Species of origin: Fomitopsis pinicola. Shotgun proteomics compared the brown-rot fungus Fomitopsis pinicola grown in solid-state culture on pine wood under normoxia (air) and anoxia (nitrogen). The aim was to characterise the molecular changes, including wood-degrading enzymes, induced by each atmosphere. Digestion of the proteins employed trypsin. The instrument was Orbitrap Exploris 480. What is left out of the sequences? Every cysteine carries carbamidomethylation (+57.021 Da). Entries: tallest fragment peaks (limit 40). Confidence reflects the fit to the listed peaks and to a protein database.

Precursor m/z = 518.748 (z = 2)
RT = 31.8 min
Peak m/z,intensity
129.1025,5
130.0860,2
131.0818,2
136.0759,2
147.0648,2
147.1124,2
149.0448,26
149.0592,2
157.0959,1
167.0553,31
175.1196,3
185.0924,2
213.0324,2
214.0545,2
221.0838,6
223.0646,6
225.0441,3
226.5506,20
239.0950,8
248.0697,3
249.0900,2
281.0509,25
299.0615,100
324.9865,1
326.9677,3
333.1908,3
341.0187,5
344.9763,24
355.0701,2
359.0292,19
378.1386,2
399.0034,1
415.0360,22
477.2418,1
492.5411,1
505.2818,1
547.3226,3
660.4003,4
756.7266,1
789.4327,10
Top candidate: SCGGGITAWK (high)
Chemical formula: C44H69N13O14S | Cleavages seen: 4 of 9 | Precursor neutral mass: 1035.481 Da | Residues the ladder does not order: S1-C2, G3-I6, T7-A8
Explained peaks: 129.1025 is y1-H2O; 130.0860 is y1-NH3; 147.1124 is y1; 248.0697 is b2; 333.1908 is y2; 505.2818 is y4; 789.4327 is y8